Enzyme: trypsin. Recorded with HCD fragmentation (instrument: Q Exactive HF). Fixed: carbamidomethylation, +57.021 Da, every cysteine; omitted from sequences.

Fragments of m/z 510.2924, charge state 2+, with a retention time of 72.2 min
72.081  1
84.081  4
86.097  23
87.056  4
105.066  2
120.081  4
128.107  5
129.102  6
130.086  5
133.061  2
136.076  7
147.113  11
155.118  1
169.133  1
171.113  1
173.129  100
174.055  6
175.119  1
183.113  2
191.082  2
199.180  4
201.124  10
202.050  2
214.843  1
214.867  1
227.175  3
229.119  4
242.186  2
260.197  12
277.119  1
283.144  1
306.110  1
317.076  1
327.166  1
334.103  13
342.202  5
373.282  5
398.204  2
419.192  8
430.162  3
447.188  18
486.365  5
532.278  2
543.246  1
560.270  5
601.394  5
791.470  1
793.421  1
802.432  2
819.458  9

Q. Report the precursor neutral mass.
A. Taking the proton mass 1.00728 off the m/z and then multiplying by 2 gives 1018.570 Da.

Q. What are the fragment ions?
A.
- 147.113: y1
- 260.197: y2
- 373.282: y3
- 486.365: y4
- 601.394: y5
- 819.458: y6
- 201.124: b2
- 419.192: b3
- 129.102: y1-H2O
- 130.086: y1-NH3
- 242.186: y2-H2O
- 802.432: y6-NH3
- 183.113: b2-H2O
- 173.129: a2
- 199.180: int. LL-CO
- 227.175: int. LL
- 229.119: int. DL
- 306.110: int. W(diox)D-CO
- 334.103: int. W(diox)D
- 342.202: int. DLL
- 447.188: int. IW(diox)D
- 560.270: int. IW(diox)DL
- 84.081: Imm-K-NH3
- 86.097: Imm-L/I

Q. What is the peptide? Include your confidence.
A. SIW(diox)DLLLK
Certainty: probable, 85%

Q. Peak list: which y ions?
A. y1, y2, y3, y4, y5 and y6.

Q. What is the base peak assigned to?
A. The peak at m/z 173.129 is the ion a2, which here means the first 2 residues (SI), charge 1+, minus CO.

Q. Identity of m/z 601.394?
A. Identity of m/z 601.394: y5 - the last 5 residues (DLLLK), charge 1+.

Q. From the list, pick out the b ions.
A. b2 and b3.